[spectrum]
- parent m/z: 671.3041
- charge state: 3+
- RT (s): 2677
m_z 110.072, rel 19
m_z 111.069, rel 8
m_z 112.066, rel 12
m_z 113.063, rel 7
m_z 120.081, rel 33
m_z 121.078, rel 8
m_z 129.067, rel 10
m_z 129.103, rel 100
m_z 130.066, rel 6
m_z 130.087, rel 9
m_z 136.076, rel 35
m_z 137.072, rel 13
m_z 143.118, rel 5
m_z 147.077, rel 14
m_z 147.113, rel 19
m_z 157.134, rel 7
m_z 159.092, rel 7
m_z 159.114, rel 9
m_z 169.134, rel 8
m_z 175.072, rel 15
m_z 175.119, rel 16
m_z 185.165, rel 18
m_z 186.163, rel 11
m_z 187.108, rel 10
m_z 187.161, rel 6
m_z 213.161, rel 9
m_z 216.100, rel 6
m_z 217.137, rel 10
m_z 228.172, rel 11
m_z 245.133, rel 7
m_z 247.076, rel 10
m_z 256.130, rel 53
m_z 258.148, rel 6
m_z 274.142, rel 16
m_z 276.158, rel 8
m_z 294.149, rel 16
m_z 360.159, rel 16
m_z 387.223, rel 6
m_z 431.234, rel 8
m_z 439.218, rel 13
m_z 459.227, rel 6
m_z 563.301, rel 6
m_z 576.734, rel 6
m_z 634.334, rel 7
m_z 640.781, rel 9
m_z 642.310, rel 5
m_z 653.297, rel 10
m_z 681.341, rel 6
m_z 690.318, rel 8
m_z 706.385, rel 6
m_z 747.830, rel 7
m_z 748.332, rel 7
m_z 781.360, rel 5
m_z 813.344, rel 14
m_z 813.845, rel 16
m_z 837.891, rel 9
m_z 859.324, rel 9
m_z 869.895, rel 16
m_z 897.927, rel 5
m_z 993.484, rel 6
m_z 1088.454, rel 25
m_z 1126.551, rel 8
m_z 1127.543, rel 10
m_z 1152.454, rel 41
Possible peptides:
  SSVLMDVKPWDDETDM(ox)K (0.99)
Modified residues: oxidation on M16 | Chemical formula: C85H134N20O32S2 | Calculated mass: 2010.8914 Da | Explained intensity: 54% | Backbone bonds with an ion: 9 of 16 | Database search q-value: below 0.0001 | Measured neutral mass: 2010.890 Da
Peak assignments:
ion	m/z
y1-H2O+	129.103
b3-H2O+	256.130
y9+	1152.454
y9-CH4SO+	1088.454
y1+	147.113
y13++ M+1	813.845
y14++	869.895
b3+	274.142
y2+	294.149
LMD internal	360.159
b2+	175.072
y13++	813.344
a2+	147.077
y1-NH3+	130.087
y14-CH4SO++	837.891
y10++	640.781
b10-NH3+	1126.551
SVLM internal	431.234
y11++	690.318
y12++ M+1	748.332
W immonium	159.092
y12++	747.830
VLMD internal	459.227
y9++	576.734
b4+	387.223
b10-H2O++	563.301

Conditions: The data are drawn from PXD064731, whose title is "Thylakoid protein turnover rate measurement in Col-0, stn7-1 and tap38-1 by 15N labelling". Sample: Arabidopsis thaliana. Sample conditions: strain: Col-0; genotype: wild type; treatment: 15N metabolic labelling. The proteins were cleaved with trypsin. Acquisition details: instrument Orbitrap Exploris 240, fragmentation HCD.